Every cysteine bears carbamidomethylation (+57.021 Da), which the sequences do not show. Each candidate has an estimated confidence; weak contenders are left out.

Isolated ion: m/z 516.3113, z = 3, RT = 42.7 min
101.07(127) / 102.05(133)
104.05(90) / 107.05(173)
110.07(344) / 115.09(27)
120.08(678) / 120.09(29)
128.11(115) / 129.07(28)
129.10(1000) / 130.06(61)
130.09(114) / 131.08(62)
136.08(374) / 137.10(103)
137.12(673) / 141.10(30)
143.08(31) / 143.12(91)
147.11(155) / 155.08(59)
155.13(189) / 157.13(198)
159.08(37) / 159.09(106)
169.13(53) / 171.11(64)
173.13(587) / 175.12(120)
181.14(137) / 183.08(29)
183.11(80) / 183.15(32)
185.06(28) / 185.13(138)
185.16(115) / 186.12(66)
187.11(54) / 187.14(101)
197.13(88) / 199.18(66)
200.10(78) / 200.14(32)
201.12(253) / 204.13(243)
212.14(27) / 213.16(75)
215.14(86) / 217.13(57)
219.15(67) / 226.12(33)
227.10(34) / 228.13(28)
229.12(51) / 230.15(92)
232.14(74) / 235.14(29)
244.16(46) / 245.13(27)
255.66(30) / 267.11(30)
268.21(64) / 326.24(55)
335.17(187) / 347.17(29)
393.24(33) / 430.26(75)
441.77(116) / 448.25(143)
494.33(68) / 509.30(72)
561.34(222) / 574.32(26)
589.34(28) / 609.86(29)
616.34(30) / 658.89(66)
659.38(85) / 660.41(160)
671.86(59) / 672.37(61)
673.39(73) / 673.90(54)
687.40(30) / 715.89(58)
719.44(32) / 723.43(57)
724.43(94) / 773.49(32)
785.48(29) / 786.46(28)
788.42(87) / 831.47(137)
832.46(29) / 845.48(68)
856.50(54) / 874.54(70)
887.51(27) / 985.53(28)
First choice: VTKTDKTLVLLMGK - 99%
Modifications: none
Chemical formula: C69H127N17O20S
Share of listed intensity explained: 36%
Source protein: Profilin-1 (PFN1, P07737)
Residues: 103-116
Taxon: Homo sapiens
Neutral mass: 1545.912 Da
Order taken from the database: D5-K6
Fragment ions:
m/z 104.05: M immonium
m/z 129.10: y1-18
m/z 130.09: y1-17
m/z 147.11: y1
m/z 173.13: a2
m/z 183.11: b2-18
m/z 186.12: y2-18
m/z 187.11: y2-17
m/z 201.12: b2
m/z 204.13: y2
m/z 326.24: internal LVL
m/z 335.17: y3
m/z 430.26: b4
m/z 448.25: y4
m/z 561.34: y5
m/z 609.86: y11(2+)
m/z 660.41: y6
m/z 673.39: b6
m/z 673.90: y12(2+)
m/z 724.43: y13(2+)
m/z 773.49: y7
m/z 874.54: y8
m/z 887.51: b8

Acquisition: Derived from Homo sapiens. The study combines limited proteolysis with SILAC to find proteins whose conformation differs between the non-tumorigenic breast epithelial cell line MCF-10A and the breast cancer cell line MCF-7. Lysates from the two labelled cell lines were mixed and digested either with proteinase K then trypsin, or with trypsin alone. MCF-7 versus MCF-7 mixes served as a null control. Experimental condition: material: cell lysate; method: SILAC, Q Exactive; silac pair: MCF-10A vs MCF-7. The experiment used HCD for fragmentation.